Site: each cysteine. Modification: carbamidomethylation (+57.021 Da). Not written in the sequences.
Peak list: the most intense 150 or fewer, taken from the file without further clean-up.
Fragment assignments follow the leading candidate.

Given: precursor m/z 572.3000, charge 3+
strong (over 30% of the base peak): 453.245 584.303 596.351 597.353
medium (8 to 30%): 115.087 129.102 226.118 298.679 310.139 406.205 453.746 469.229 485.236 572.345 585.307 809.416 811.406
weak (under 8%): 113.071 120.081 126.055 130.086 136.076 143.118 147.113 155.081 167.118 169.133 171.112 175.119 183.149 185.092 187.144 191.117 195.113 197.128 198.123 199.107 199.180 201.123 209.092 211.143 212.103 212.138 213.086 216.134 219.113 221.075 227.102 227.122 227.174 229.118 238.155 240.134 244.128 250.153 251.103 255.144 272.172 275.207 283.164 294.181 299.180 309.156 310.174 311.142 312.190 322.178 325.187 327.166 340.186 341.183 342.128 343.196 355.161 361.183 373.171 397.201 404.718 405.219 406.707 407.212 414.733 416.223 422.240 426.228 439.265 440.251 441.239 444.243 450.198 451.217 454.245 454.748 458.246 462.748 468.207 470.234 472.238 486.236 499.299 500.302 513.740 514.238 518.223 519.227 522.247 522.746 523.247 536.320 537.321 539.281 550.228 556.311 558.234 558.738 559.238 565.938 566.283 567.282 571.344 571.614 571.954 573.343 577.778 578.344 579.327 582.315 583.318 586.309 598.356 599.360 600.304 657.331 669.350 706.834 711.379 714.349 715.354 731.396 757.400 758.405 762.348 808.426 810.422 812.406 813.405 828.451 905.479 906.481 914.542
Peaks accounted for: 175.119 is y1 | 499.299 is y4 | 250.153 is y4²⁺ | 596.351 is y5 | 298.679 is y5²⁺ | 711.379 is y6 | 808.426 is y7 | 404.718 is y7²⁺ | 905.479 is y8 | 453.245 is y8²⁺ | 579.327 is y5-NH3 | 444.243 is y8-H2O²⁺ | 195.113 is b2-H2O | 468.207 is b5-H2O | 226.118 is int. SGV-H2O | 244.128 is int. SGV | 294.181 is int. PPV | 310.139 is int. PPD | 325.187 is int. VPQ | 341.183 is int. SGVP | 373.171 is int. VESG | 422.240 is int. VPQP | 227.122 is int. SGV-H2O M+1 | 299.180 is y5²⁺ M+1 | 311.142 is int. PPD M+1 | 405.219 is y7²⁺ M+1 | 453.746 is y8²⁺ M+1 | 454.245 is y8²⁺ M+2 | 454.748 is y8²⁺ M+3 | 500.302 is y4 M+1 | 597.353 is y5 M+1 | 598.356 is y5 M+2 | 599.360 is y5 M+3 | 906.481 is y8 M+1
Proposed peptide: [+42.0106]-AVESGVPQPPDPPVQR
How sure: good
Alternatives: none
Modified residues: acetylation on the N-terminus | Molecular formula: C75H119N21O25 | Monoisotopic mass: 1713.8686 Da | Precursor mass error: +5.6 ppm | Share of listed intensity explained: 46% | Source protein: BRCA2 and CDKN1A-interacting protein (BCCIP, Q9P287) | Position in protein: 9-24 | Observed mass: 1713.878 Da

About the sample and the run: Sample from Homo sapiens. Cleavage enzyme: trypsin. Ion dissociation was performed by HCD.